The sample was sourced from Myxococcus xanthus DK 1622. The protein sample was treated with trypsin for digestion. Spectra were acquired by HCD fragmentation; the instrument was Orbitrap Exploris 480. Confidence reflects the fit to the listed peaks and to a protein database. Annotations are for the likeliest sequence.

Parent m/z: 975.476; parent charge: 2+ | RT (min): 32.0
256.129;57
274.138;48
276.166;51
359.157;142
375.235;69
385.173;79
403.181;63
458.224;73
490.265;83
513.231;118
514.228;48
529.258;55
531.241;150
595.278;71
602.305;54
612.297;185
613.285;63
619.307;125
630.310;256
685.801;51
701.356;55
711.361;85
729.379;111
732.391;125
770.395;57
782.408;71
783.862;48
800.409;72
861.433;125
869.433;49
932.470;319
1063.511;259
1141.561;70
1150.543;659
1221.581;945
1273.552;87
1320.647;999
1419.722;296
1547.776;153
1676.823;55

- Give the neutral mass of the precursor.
  Evaluating 2 × (m/z − 1.00728) gives 1948.937 Da.

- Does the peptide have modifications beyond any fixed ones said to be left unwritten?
  No, none to report.

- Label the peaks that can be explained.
  1320.647 [y12] | 1221.581 [y11] | 1150.543 [y10] | 932.470 [y8] | 1419.722 [y13] | 1063.511 [y9] | 630.310 [b6] | 612.297 [b6-18] | 1547.776 [y14] | 531.241 [b5] | 359.157 [internal-TEQ] | 732.391 [y6] | 861.433 [y7] | 619.307 [y5] | 513.231 [b5-18] | 729.379 [b7] | 490.265 [y4] | 385.173 [b4-18] | 458.224 [internal-TEQV] | 800.409 [b8] | 782.408 [b8-18] | 375.235 [y3] | 613.285 [b6-17] | 403.181 [b4] | 256.129 [b3-18] | 1676.823 [y15] | 701.356 [y13-18(2+)] | 276.166 [y2] | 869.433 [b9-18] | 274.138 [b3]

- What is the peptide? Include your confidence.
  TATEQVVASMAEIEDVTR
Chance of being right: 99%

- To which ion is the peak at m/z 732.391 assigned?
  The annotation at m/z 732.391 is y6, which stands for the last 6 residues (IEDVTR), charge 1+.

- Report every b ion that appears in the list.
  b3, b4, b5, b6, b7 and b8.

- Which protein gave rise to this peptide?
  Frizzy aggregation protein FrzCD (frzCD, P43500), residues 367 to 384 (shared; other genes: 2).

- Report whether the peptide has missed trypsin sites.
  None were missed.